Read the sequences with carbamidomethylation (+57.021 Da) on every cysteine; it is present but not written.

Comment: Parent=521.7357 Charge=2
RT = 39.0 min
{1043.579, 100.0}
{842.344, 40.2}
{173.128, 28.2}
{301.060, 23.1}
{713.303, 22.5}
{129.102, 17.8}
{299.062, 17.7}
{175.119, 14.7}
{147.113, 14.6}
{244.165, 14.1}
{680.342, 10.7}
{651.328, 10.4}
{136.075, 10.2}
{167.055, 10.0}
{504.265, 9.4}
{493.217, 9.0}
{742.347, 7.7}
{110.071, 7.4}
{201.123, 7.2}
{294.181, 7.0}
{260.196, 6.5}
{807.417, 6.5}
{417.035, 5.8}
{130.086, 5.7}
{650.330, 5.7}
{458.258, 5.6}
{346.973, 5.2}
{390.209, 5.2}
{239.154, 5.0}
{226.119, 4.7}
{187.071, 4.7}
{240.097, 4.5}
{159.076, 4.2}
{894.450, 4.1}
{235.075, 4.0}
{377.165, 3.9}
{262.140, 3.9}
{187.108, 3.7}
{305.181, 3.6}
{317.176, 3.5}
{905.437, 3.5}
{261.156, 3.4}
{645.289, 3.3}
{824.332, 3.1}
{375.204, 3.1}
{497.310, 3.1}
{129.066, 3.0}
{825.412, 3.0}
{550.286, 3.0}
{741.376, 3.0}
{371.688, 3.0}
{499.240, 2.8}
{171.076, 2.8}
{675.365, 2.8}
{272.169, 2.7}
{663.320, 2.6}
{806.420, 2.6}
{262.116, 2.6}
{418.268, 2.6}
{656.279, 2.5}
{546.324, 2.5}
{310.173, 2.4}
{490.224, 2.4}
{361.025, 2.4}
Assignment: SIEGYGTCR, secure, 99%
PTMs: only the fixed ones
Calculated monoisotopic mass: 1041.4549 Da
Mass error: +1.8 ppm
Share of listed intensity explained: 25%
From protein: EGF-like domain-containing protein (g.45831, A0A1B6FII9)
Position in protein: 99-107
Observed mass: 1041.457 Da
Residues whose order the peaks leave open: S1-I2, G6-C8
Explained peaks: imm Y = 136.075, a(2) = 173.128, y(1) = 175.119, b(2) = 201.123, y(4) = 493.217, y(5) = 656.279, y(6) = 713.303, y(7)-H2O = 824.332, y(7) = 842.344

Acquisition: Proteins were cut into peptides with trypsin. The measurements were made on Orbitrap Fusion Lumos.